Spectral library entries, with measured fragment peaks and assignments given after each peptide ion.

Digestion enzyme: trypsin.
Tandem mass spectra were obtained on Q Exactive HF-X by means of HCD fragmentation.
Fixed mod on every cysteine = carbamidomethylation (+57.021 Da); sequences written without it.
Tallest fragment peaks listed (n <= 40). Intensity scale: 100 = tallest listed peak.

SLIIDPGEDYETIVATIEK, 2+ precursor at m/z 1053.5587
Masse 120.08 Int. 17.5
Masse 133.09 Int. 17.5
Masse 136.08 Int. 8.6 [Y immonium]
Masse 173.13 Int. 22.5 [a2]
Masse 199.18 Int. 10.8 [LI-28 internal]
Masse 201.13 Int. 77.2 [b2]
Masse 227.18 Int. 9.8 [LI internal]
Masse 269.19 Int. 9.3
Masse 272.18 Int. 10.3
Masse 300.93 Int. 65.8
Masse 314.21 Int. 100.0 [b3]
Masse 342.21 Int. 29.4 [IID internal]
Masse 399.16 Int. 13.4 [DPGE internal]
Masse 411.23 Int. 9.7
Masse 419.96 Int. 10.7
Masse 427.30 Int. 10.6 [b4]
Masse 429.24 Int. 11.5
Masse 463.23 Int. 16.2
Masse 490.30 Int. 8.5 [y4]
Masse 542.33 Int. 8.9 [b5]
Masse 561.33 Int. 11.5 [y5]
Masse 569.29 Int. 7.7
Masse 660.40 Int. 11.1 [y6]
Masse 681.22 Int. 20.0
Masse 782.90 Int. 57.1 [y14(2+)]
Masse 840.42 Int. 8.1 [y15(2+)]
Masse 963.53 Int. 23.1
Masse 964.51 Int. 7.9
Masse 989.56 Int. 59.8
Masse 1076.61 Int. 9.1
Masse 1166.64 Int. 11.3 [y10]
Masse 1234.69 Int. 8.4
Masse 1281.67 Int. 9.6 [y11]
Masse 1363.71 Int. 11.5
Masse 1386.68 Int. 9.7
Masse 1434.76 Int. 16.4
Masse 1467.74 Int. 10.9 [y13]
Masse 1564.78 Int. 54.1 [y14]
Masse 1644.91 Int. 8.3
Masse 1679.80 Int. 15.7 [y15]
Assignment confidence: 0.99

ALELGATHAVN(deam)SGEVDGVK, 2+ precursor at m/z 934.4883
Masse 103.83 Int. 27.6
Masse 129.10 Int. 19.4 [y1-18]
Masse 147.11 Int. 43.3 [y1]
Masse 157.14 Int. 23.1 [a2]
Masse 173.13 Int. 18.5
Masse 185.13 Int. 42.4 [b2]
Masse 210.03 Int. 33.8
Masse 211.01 Int. 31.4
Masse 303.21 Int. 84.1 [y3]
Masse 314.18 Int. 50.6 [b3]
Masse 316.16 Int. 20.4
Masse 360.20 Int. 40.3
Masse 418.24 Int. 27.9 [y4]
Masse 517.30 Int. 20.4 [y5]
Masse 701.32 Int. 20.3
Masse 703.36 Int. 26.8
Masse 721.36 Int. 26.2 [y15(2+)]
Masse 777.91 Int. 43.2 [y16(2+)]
Masse 790.40 Int. 60.9 [y8]
Masse 793.43 Int. 23.8 [b8]
Masse 818.37 Int. 18.2
Masse 842.43 Int. 25.3 [y17(2+)]
Masse 864.47 Int. 44.8 [b9]
Masse 905.43 Int. 70.4 [y9]
Masse 916.45 Int. 23.4
Masse 925.48 Int. 51.6 [prec-18(2+)]
Masse 963.55 Int. 56.0 [b10]
Masse 981.44 Int. 27.9
Masse 1004.51 Int. 40.5 [y10]
Masse 1032.45 Int. 18.3
Masse 1068.47 Int. 100.0
Masse 1075.54 Int. 45.7 [y11]
Masse 1078.57 Int. 33.7 [b11]
Masse 1167.54 Int. 47.3
Masse 1212.61 Int. 40.6 [y12]
Masse 1238.58 Int. 43.8
Masse 1292.66 Int. 20.2
Masse 1313.65 Int. 31.6 [y13]
Masse 1441.72 Int. 24.4 [y15]
Masse 1565.77 Int. 21.1 [b16]
Assignment confidence: 0.99